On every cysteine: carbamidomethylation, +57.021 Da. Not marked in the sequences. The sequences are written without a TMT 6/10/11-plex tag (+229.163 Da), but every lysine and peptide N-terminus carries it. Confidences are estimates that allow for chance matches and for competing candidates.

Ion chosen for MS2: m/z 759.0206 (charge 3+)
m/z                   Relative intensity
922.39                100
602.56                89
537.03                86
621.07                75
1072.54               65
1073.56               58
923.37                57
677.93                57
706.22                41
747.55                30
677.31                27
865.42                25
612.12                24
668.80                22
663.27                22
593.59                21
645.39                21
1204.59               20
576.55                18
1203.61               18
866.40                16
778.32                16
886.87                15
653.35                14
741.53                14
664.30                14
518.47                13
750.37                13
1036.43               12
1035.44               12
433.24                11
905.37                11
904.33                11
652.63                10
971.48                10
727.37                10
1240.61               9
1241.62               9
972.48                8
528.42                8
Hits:
#1 SQAENPDTPALGSNCAEER (99%)
Modified residues: only the fixed ones; Backbone bonds with an ion: 9 of 18; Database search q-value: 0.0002; Precursor neutral mass: 2274.040 Da
Peak labels: y3 at 433.24; y9++ at 518.47; b8++ at 537.03; b9-H2O++ at 576.55; y11++ at 602.56; b10++ at 621.07; b4 at 645.39; y5 at 664.30; b11++ at 677.31; b12++ at 706.22; y6 at 778.32; y7 at 865.42; y7 M+1 at 866.40; y8-H2O at 904.33; y8-NH3 at 905.37; y8 at 922.39; y8 M+1 at 923.37; b7 at 971.48; y9 at 1035.44; b8 at 1072.54; y11 at 1203.61; b10 at 1240.61

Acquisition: The sample was taken from Homo sapiens. Sample conditions: run type: fraction series; strain: Jurkat; material: cells; health: T-cell acute lymphoblastic leukemia cell line; time: 4 hours; tmt channels: vehicle (DMSO) x3, ALV1 1 µM, ALV2 1 µM; fraction: 9. The peptides come from proteins digested with trypsin. Mass spectrometer Orbitrap Fusion Lumos, fragmentation CID. Expect fragment mass errors of up to 0.5 m/z.